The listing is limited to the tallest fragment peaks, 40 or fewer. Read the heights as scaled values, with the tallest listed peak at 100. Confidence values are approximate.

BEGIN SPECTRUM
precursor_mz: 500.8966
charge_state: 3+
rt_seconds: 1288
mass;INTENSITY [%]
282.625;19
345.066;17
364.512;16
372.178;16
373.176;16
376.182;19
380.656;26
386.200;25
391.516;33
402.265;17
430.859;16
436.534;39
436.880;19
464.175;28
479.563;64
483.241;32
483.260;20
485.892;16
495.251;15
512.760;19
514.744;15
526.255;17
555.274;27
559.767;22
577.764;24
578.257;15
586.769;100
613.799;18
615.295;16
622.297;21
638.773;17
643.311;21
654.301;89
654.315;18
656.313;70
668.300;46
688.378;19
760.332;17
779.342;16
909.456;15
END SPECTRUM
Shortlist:
* (+42.01)-M(+15.99)HHQSVLHSGYF (confidence 0.99)
Calculated monoisotopic mass: 1499.6616 Da; Share of listed intensity explained: 37%; Bond coverage: 6 of 11; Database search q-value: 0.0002; Source protein: Delta-aminolevulinic acid dehydratase (Alad, P10518); Position in protein: 1-12
Annotation: {"y8": 909.456, "y11++": 656.313, "b3": 464.175, "b8++": 514.744, "b10++": 586.769, "b11++": 668.300, "b6-H2O": 760.332, "b10-H2O++": 577.764, "b10-NH3++": 578.257, "prec-CH4SO+++": 479.563}

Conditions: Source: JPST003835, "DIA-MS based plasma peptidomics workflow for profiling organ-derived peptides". Source species: Mus musculus. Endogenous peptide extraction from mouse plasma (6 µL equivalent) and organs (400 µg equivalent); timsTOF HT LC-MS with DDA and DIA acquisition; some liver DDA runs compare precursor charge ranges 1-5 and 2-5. Experimental condition: material: liver; extract: endogenous peptide extract. No digest: the peptides were measured without adding a protease. The mass spectrometer was timsTOF HT.